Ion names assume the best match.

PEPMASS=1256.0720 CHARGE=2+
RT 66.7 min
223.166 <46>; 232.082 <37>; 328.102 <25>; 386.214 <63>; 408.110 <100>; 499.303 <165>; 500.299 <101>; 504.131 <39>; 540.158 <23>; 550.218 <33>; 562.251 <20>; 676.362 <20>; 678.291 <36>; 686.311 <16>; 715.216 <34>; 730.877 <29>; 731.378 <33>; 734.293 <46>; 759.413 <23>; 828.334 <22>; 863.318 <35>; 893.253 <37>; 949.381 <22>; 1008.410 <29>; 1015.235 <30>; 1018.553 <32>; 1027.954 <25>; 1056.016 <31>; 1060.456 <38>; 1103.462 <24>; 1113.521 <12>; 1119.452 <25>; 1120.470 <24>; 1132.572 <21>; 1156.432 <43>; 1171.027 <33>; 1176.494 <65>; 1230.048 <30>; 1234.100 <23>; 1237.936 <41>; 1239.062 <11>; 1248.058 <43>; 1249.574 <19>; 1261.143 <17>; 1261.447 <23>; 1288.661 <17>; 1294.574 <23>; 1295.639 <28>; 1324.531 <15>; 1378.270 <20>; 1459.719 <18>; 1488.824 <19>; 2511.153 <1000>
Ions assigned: y3 at 386.214; y4 at 499.303; y9 at 1132.572; y10 at 1295.639; y19^2 at 1113.521; y20^2 at 1171.027; parent at 2511.153
Best candidate: VADYNNGEGAQPYDEEFILPNR, probability 90%
Formula: C110H159N29O39; Calculated mass: 2510.1350 Da; Error: -2.2 ppm; Intensity explained: 47%; Cleavages seen: 6 of 21; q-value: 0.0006; Protein's organism: Flavobacterium johnsoniae

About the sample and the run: Sample: Flavobacterium johnsoniae. The sample: medium: CYE medium. Digestion of the proteins employed trypsin. Instrument for these spectra: timsTOF Pro.